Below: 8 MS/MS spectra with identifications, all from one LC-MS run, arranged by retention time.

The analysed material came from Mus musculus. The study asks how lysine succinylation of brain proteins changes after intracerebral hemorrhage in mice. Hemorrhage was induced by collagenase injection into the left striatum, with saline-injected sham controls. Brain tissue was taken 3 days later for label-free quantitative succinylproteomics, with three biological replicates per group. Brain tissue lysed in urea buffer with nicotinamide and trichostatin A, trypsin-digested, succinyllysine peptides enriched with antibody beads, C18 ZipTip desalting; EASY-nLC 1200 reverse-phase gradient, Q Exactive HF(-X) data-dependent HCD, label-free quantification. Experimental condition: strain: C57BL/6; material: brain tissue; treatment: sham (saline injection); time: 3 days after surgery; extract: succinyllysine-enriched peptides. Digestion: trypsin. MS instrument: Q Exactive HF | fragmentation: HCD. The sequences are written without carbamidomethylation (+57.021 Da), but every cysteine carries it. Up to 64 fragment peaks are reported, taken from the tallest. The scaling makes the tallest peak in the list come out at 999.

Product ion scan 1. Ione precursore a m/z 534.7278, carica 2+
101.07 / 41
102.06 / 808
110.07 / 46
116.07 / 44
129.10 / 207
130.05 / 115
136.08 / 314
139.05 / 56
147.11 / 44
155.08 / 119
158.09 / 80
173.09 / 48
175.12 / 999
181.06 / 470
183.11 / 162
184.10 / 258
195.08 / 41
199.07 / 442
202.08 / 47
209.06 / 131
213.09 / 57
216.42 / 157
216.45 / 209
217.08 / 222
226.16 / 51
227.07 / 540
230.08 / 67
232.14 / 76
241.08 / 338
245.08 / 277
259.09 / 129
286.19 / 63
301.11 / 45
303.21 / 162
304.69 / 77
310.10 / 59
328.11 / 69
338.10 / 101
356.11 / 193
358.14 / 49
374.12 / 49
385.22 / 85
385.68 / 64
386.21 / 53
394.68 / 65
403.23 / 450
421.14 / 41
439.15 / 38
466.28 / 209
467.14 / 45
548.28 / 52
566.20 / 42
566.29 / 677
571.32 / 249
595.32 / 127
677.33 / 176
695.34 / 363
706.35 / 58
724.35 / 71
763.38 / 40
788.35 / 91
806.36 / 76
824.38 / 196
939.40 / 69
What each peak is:
ion	m/z
y_1 +R	175.12
y_2 +K[+100.0160]	403.23
y_3 +Y	566.29
y_4 +E	695.34
y_5 +E	824.38
y_6 +D	939.40
b_2 +ED	245.08
b_3 +E	374.12
y_1-NH3	158.09
y_2-H2O	385.22
y_3-H2O	548.28
y_4-H2O	677.33
y_5-H2O	806.36
b_2-H2O	227.07
b_3-H2O	356.11
a_1	102.06
a_2	217.08
int(EE-H2O)	241.08
int(EE)	259.09
immonium Y	136.08
Potential peptides:
- EDEEYK[+100.0160]R	99%
Calculated mass: 1067.4407 Da
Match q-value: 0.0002

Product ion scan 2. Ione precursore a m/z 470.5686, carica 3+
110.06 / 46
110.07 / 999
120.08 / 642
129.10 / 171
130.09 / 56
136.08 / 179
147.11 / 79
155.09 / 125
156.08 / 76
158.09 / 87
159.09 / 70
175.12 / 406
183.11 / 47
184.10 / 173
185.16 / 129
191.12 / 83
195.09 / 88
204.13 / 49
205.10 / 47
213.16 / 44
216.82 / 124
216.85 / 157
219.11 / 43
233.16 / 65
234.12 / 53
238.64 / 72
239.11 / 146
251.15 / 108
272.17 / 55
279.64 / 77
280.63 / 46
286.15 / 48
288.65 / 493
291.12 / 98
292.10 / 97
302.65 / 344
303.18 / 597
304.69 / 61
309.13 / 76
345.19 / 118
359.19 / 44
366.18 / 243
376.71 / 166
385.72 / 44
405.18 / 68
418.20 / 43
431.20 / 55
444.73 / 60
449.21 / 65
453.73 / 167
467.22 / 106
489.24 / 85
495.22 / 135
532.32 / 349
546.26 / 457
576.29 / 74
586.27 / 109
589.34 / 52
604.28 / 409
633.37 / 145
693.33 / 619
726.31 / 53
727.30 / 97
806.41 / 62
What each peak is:
ion	m/z
y_1 +R	175.12
y_3 +GA	303.18
y_4 +D	418.20
y_5 +A	489.24
y_6 +G	546.26
y_7 +F	693.33
y_8 +I	806.41
b_2 +HK[+100.0160]	366.18
b_3 +T	467.22
b_4 +H	604.28
b_4(2+)	302.65
b_5(2+) +I	359.19
y_1-NH3	158.09
y_3-NH3	286.15
b_3-H2O	449.21
b_4-H2O	586.27
a_4	576.29
int(FG)	205.10
int(TH)	239.11
int(HI)	251.15
immonium H	110.07
immonium F	120.08
Potential peptides:
- HK[+100.0160]THIFGADGAR	99%
Calculated mass: 1408.6848 Da
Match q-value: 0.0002

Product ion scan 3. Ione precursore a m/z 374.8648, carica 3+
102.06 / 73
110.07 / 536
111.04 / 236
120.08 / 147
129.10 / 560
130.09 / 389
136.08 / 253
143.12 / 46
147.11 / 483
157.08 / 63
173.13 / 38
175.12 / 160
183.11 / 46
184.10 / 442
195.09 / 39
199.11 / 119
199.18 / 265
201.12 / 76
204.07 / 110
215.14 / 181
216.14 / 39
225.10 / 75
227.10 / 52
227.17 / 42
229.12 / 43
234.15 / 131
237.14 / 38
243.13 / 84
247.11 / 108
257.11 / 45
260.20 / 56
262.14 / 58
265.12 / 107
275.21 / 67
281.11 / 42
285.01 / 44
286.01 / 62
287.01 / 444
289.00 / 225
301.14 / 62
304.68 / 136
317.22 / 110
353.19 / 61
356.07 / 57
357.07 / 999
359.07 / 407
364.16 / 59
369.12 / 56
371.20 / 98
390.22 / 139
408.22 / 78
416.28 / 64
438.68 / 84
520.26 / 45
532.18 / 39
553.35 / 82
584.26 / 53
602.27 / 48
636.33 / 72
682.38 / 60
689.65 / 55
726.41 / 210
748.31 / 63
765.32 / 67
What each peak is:
ion	m/z
y_1 +K	147.11
y_2 +L	260.20
y_3 +G	317.22
y_4 +V	416.28
y_5 +H	553.35
y_6 +E	682.38
y_7(2+) +P	390.22
y_1-H2O	129.10
y_1-NH3	130.09
int(PEH)	364.16
immonium E	102.06
immonium H	110.07
Potential peptides:
- DK[+100.0160]PEHVGLK	99%
Calculated mass: 1121.5717 Da
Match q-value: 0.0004

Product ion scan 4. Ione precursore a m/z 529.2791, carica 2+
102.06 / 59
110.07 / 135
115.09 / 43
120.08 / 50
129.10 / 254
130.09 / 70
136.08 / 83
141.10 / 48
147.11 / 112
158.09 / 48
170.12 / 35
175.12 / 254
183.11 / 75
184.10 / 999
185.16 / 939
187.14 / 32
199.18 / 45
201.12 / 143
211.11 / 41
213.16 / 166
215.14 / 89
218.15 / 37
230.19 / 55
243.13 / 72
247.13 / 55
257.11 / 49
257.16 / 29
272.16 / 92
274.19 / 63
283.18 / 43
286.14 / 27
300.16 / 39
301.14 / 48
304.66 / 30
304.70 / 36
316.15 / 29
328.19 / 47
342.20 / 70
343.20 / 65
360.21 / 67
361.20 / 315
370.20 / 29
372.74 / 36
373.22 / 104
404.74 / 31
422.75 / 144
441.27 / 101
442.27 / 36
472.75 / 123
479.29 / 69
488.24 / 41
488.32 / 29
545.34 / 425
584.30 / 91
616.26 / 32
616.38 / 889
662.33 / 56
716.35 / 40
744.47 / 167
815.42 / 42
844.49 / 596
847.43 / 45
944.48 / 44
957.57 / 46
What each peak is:
ion	m/z
y_1 +R	175.12
y_3 +PT	373.22
y_4 +D	488.24
y_5 +K[+100.0160]	716.35
y_6 +V	815.42
y_7 +E	944.48
b_2 +LE	243.13
b_3 +V	342.20
y_1-NH3	158.09
a_2	215.14
immonium E	102.06
Potential peptides:
- LEVK[+100.0160]DPTR	90%
Calculated mass: 1056.5451 Da
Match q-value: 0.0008

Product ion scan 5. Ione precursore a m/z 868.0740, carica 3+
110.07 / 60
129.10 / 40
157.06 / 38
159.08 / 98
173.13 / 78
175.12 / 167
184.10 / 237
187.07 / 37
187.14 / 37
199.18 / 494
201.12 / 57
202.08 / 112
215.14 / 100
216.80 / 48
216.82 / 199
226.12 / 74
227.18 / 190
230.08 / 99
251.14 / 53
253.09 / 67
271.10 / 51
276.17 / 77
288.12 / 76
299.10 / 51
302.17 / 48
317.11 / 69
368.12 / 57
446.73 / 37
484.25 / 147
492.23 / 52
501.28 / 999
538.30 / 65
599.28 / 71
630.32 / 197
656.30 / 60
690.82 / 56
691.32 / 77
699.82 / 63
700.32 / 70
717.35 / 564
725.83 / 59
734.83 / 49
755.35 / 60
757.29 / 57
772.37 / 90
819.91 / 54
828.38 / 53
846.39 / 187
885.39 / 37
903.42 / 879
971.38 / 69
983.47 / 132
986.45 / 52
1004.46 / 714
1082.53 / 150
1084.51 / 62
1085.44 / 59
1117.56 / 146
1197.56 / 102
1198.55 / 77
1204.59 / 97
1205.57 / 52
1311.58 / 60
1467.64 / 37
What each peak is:
ion	m/z
y_1 +R	175.12
y_2 +T	276.17
y_4 +PQ	501.28
y_4(2+)	251.14
y_5 +E	630.32
y_6 +S	717.35
y_7 +E	846.39
y_8 +G	903.42
y_9 +T	1004.46
y_10 +L	1117.56
y_11 +S	1204.59
b_2 +II	227.18
b_5 +SSH	538.30
b_7 +GC	755.35
b_8 +K[+100.0160]	983.47
b_8(2+)	492.23
b_9 +V	1082.53
b_10 +D	1197.56
b_10(2+)	599.28
b_11(2+) +N	656.30
b_12(2+) +S	699.82
y_4-NH3	484.25
y_6-NH3	700.32
y_7-H2O	828.38
y_9-H2O	986.45
b_12-H2O(2+)	690.82
b_12-NH3(2+)	691.32
b_13-H2O	1467.64
b_13-NH3(2+)	734.83
a_2	199.18
int(TG)	159.08
int(IS-CO)	173.13
int(GE)	187.07
int(LT-CO)	187.14
int(IS)	201.12
int(NS)	202.08
int(LT)	215.14
int(PQ)	226.12
int(DN)	230.08
int(TGE)	288.12
int(DNS-H2O)	299.10
int(SLT)	302.17
int(DNS)	317.11
immonium H	110.07
Potential peptides:
- IISSHGCK[+100.0160]VDNSSLTGESEPQTR	99%
Calculated mass: 2601.1977 Da
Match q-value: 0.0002

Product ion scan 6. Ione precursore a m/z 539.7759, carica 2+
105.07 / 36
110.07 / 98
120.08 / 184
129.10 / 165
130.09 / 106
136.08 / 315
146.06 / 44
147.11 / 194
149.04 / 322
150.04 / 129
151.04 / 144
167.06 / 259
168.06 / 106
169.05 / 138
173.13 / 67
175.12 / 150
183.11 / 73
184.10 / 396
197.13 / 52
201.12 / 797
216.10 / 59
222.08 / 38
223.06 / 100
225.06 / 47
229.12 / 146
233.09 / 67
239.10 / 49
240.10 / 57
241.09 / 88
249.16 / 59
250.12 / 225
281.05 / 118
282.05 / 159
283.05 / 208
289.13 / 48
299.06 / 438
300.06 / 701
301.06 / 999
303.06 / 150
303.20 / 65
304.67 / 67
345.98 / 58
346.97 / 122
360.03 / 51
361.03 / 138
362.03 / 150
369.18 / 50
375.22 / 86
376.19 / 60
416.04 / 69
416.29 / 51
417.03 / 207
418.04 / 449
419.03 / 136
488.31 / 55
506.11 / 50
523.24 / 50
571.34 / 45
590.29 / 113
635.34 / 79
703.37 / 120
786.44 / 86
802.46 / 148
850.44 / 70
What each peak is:
ion	m/z
y_1 +K	147.11
y_2 +K[+100.0160]	375.22
y_3 +L	488.31
y_4 +M[+15.9949]	635.34
y_6 +SQ	850.44
b_2 +DL	229.12
y_1-H2O	129.10
y_1-NH3	130.09
y_4-CH4SO	571.34
y_6-CH4SO	786.44
a_2	201.12
Potential peptides:
- DLSQM[+15.9949]LK[+100.0160]K	99%
Calculated mass: 1077.5376 Da
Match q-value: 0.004

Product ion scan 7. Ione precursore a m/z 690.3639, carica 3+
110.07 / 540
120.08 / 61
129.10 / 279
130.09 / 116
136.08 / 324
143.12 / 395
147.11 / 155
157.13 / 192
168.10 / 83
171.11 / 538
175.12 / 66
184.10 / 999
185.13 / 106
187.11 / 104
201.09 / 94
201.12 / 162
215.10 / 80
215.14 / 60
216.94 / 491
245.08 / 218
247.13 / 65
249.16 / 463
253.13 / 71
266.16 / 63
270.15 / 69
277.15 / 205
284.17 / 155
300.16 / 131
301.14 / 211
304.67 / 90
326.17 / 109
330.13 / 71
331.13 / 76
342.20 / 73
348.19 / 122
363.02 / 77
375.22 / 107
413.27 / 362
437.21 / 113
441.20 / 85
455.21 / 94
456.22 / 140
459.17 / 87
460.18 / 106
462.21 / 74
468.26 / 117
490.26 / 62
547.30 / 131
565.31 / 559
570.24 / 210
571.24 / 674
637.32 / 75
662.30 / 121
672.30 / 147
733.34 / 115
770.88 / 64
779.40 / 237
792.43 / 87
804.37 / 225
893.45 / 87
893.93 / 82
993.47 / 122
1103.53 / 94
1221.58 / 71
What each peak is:
ion	m/z
y_1 +K	147.11
y_2 +H	284.17
y_4 +PS	468.26
y_5 +P	565.31
y_7 +NL	792.43
y_11(2+)	637.32
y_14(2+) +GNI	779.40
b_2 +VA	171.11
b_16(2+)	893.45
y_1-H2O	129.10
y_1-NH3	130.09
y_2-H2O	266.16
y_5-H2O	547.30
y_14-NH3(2+)	770.88
a_2	143.12
immonium H	110.07
Potential peptides:
- VALK[+100.0160]GNIETNHNLPPSHK	90%
Calculated mass: 2068.0702 Da
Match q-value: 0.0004

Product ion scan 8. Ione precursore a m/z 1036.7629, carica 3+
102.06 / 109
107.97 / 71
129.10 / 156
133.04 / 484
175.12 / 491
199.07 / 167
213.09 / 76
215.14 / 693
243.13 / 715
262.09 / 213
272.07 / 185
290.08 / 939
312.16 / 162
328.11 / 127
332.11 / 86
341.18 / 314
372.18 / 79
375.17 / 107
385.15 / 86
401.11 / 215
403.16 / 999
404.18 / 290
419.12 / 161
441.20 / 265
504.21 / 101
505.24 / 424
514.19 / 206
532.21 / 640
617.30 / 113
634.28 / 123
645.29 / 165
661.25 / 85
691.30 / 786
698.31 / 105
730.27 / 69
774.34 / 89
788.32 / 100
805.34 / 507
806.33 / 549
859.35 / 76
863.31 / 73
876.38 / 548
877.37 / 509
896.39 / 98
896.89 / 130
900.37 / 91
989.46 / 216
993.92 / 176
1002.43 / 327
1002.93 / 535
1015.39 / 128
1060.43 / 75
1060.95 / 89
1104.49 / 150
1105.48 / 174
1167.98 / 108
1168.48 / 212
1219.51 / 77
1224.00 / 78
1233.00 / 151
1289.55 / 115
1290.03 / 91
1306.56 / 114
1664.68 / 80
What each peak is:
ion	m/z
y_1 +R	175.12
y_4 +GGD	404.18
y_5 +T	505.24
y_6 +E	634.28
y_7 +G	691.30
y_8 +N	805.34
y_9 +A	876.38
y_10 +L	989.46
y_11 +D	1104.49
y_12 +D	1219.51
y_13 +S	1306.56
y_18(2+)	896.39
y_20(2+) +PD	1002.43
y_23(2+) +SED	1167.98
b_2 +LE	243.13
b_3 +C	403.16
b_4 +E	532.21
b_5 +L	645.29
b_6 +E	774.34
y_8-NH3	788.32
y_9-NH3	859.35
y_20-NH3(2+)	993.92
y_24-NH3(2+)	1224.00
b_3-H2O	385.15
b_4-H2O	514.19
a_2	215.14
a_3	375.17
a_4	504.21
int(DP)	213.09
int(EC-CO)	262.09
int(EC-H2O)	272.07
int(EC)	290.08
int(DPD)	328.11
int(SED)	332.11
int(PDK)	341.18
int(ELE)	372.18
int(ECE-H2O)	401.11
int(ECE)	419.12
immonium E	102.06
immonium C(cam)	133.04
y_18(2+) isotope	896.89
y_20(2+) isotope	1002.93
y_23(2+) isotope	1168.48
Potential peptides:
- LECELESEDPDKGGNESDDLANGETGGDR	99%
Calculated mass: 3107.2745 Da
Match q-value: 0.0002